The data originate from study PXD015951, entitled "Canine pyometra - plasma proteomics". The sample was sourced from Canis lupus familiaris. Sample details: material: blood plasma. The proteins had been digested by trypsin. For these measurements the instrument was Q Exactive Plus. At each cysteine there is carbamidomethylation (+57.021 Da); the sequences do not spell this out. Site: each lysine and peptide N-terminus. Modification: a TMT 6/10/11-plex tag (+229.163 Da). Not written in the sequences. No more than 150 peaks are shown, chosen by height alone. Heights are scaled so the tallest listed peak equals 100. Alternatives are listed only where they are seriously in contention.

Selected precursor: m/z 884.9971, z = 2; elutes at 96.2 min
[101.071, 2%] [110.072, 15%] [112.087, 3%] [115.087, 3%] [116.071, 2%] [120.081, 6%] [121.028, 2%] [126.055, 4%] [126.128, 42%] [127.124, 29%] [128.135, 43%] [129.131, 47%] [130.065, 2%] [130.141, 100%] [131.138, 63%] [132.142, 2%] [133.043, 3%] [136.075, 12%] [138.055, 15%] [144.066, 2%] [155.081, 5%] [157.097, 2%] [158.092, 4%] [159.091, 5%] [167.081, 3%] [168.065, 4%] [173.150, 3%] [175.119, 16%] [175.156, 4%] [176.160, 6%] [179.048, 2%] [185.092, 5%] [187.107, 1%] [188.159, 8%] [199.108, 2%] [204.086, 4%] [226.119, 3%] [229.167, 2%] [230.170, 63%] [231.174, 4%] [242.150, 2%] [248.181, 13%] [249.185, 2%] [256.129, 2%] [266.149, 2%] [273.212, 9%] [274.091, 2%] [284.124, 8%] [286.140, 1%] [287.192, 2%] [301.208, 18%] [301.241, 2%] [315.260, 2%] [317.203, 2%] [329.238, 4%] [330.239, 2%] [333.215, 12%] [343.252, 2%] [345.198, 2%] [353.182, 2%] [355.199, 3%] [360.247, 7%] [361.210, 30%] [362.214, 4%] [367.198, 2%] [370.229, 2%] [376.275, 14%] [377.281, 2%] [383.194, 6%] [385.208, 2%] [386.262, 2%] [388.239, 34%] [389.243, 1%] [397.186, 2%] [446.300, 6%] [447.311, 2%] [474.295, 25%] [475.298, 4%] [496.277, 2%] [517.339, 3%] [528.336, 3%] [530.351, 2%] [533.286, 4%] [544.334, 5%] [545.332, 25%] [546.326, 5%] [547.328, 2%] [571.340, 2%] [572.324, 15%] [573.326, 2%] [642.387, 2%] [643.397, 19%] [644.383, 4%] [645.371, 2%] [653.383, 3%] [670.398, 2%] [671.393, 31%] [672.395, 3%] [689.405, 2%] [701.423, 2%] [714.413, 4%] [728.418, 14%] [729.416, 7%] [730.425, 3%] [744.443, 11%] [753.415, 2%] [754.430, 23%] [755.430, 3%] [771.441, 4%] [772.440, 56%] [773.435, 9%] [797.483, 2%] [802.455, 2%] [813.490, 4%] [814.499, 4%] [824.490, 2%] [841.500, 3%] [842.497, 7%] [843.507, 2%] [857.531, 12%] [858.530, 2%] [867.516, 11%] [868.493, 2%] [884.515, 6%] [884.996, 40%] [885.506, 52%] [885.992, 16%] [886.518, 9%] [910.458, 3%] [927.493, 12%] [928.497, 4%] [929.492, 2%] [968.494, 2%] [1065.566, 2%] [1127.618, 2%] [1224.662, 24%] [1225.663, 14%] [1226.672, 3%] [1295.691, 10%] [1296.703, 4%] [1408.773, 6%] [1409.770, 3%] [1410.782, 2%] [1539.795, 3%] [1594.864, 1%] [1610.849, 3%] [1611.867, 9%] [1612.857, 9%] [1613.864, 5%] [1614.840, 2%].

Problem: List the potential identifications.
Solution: {"MLAPSIPGEVLQER": "99%"}

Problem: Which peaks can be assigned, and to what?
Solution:
reporter 130.141
reporter 131.138
whole tag 230.170
reporter 129.131
reporter 128.135
reporter 126.128
precursor 2+ 884.996
b1 361.210
reporter 127.124
b2 474.295
b3 545.332
b10 1224.662
y1 175.119
b10 isotope 1225.663
y8 927.493
a1 333.215
y12 1295.691
PGE internal 284.124
b6 842.497
PGEV internal 383.194
a2 446.300
y13 1408.773
y1-NH3 158.092
y8 isotope 928.497
b2 isotope 475.298
y12 isotope 1296.703
whole tag isotope 231.174
y5 644.383
b1 isotope 362.214
b10 2nd isotope 1226.672
y13 isotope 1409.770
a3 517.339
SIPG internal 355.199
Imm-R-NH3 112.087
y8-NH3 910.458
Imm-Q 101.071
APS internal 256.129
b6-H2O 824.490
PGEVL internal 496.277
reporter isotope 132.142
y13 2nd isotope 1410.782
b6 isotope 843.507
y10 1127.618
b4 642.387
GEV internal 286.140
b13 1594.864

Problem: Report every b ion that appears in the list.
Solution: b1, b2, b3, b4, b6, b10 and b13.

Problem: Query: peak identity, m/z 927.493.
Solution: The signal at m/z 927.493 corresponds to y8, namely the last 8 residues (PGEVLQER), charge 1+.

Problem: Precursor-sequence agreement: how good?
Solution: m/z (calc) = 884.9951; error = +2.3 ppm.